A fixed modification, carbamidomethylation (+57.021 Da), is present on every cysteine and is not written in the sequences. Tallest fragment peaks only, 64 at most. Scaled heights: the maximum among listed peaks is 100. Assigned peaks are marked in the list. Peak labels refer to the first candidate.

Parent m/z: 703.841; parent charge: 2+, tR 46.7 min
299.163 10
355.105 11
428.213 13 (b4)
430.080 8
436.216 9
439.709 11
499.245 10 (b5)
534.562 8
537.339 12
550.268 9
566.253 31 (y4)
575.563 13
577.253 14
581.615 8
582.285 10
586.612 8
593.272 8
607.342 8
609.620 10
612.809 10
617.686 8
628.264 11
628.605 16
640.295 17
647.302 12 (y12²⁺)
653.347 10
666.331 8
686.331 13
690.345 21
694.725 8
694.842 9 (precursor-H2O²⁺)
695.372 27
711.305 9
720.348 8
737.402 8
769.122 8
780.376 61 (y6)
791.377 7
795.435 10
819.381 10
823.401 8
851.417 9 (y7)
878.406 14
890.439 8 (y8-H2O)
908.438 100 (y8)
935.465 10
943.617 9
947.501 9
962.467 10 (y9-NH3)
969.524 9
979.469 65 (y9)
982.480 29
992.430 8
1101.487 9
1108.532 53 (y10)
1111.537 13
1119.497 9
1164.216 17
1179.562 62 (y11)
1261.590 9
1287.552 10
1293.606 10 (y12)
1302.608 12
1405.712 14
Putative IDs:
1) LNAEAGATIEFDR (confident)
Modifications: none
Molecular formula: C60H95N17O22
Backbone bonds with an ion: 8 of 12
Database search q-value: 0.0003
Order not shown by the fragments: T8-I9, E10-R13

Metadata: Cleavage enzyme: trypsin. The peptides were measured on timsTOF Pro.